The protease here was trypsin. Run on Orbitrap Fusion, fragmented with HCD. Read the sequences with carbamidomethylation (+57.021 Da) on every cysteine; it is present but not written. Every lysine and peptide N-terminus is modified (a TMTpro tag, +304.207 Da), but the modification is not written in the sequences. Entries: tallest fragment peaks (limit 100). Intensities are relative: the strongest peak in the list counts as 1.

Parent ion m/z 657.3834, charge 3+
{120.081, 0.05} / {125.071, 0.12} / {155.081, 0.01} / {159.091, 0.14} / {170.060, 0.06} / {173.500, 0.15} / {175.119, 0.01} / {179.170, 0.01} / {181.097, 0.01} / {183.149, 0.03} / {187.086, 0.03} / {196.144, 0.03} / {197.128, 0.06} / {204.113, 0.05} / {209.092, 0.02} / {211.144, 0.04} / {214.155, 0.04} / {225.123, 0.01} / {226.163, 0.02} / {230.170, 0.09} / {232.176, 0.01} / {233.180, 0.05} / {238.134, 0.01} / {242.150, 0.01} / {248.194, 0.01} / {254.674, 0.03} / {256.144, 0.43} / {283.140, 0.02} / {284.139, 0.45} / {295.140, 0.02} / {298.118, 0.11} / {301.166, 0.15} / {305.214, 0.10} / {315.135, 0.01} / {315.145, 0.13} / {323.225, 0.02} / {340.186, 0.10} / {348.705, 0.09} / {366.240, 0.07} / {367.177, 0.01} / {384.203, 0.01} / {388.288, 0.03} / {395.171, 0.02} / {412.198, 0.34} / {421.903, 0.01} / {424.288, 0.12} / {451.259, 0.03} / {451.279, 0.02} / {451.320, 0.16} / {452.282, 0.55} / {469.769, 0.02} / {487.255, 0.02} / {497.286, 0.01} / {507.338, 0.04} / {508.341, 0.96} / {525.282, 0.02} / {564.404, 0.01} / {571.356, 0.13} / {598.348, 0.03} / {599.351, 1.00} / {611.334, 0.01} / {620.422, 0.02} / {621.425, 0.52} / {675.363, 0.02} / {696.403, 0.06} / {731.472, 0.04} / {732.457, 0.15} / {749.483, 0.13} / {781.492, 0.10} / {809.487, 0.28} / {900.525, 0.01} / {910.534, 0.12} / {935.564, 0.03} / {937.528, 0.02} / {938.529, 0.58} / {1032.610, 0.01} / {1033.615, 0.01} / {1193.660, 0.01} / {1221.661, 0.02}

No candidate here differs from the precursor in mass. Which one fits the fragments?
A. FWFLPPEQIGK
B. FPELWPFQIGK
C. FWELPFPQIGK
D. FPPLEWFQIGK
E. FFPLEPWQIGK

Choice E, FFPLEPWQIGK.

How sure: 0.99
Fragment assignments:
599.351	b2+
508.341	y2+
938.529	b5+
452.282	b1+
621.425	y3+
284.139	PW internal
256.144	PW-CO internal
412.198	PWQ internal
809.487	b4+
451.320	y1+
732.457	y4-NH3+
159.091	W immonium
749.483	y4+
315.145	WQ internal
571.356	a2+
424.288	a1+
910.534	a5+
340.186	PLE internal
781.492	a4+
305.214	whole tag
696.403	b3+
120.081	F immonium
214.155	QI-CO internal
211.144	PL internal
731.472	y4-H2O+
183.149	PL-CO internal
254.674	y2++
935.564	y5+
1221.661	b7+
226.163	y1++
487.255	FPLE internal
525.282	PWQI internal
1193.660	a7+
242.150	QI internal
1033.615	y6+ isotope
1032.610	y6+